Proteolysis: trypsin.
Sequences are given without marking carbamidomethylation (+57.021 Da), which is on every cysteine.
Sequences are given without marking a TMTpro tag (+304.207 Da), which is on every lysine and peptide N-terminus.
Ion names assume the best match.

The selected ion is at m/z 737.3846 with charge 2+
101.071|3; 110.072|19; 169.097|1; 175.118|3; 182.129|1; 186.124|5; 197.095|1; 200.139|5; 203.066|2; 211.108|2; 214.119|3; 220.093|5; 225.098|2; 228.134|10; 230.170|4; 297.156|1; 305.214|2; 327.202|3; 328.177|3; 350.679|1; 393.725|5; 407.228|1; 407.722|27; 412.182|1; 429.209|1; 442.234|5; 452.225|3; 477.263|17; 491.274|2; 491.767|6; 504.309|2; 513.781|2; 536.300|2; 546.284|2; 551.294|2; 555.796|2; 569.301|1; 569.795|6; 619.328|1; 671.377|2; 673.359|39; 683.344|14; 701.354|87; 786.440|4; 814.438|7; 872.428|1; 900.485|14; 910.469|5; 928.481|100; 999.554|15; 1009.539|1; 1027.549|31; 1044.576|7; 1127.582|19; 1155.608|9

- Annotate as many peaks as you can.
  220.093 [y2 +SN] | 546.284 [y5 +VQV] | 910.469 [y8 +HLN] | 477.263 [b2 +GD] | 701.354 [b4 +SH] | 814.438 [b5 +L] | 407.722 [b5++] | 928.481 [b6 +N] | 1027.549 [b7 +V] | 1155.608 [b8 +Q] | 203.066 [y2-NH3] | 429.209 [y4-H2O] | 683.344 [b4-H2O] | 1009.539 [b7-H2O] | 569.301 [b8-H2O++] | 569.795 [b8-NH3++] | 619.328 [b9-NH3++] | 536.300 [a3] | 673.359 [a4] | 786.440 [a5] | 900.485 [a6] | 999.554 [a7] | 186.124 [int(NV-CO)] | 200.139 [int(LN-CO)] | 214.119 [int(NV)] | 225.098 [int(SH)] | 228.134 [int(LN)] | 327.202 [int(LNV)] | 452.225 [int(SHLN)] | 101.071 [imm Q] | 110.072 [imm H] | 305.214 [tag ion]

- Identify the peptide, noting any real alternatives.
  GDSHLNVQVSN - 0.99

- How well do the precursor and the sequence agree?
  Using the theoretical m/z of 737.3845, one obtains an error of +0.2 ppm.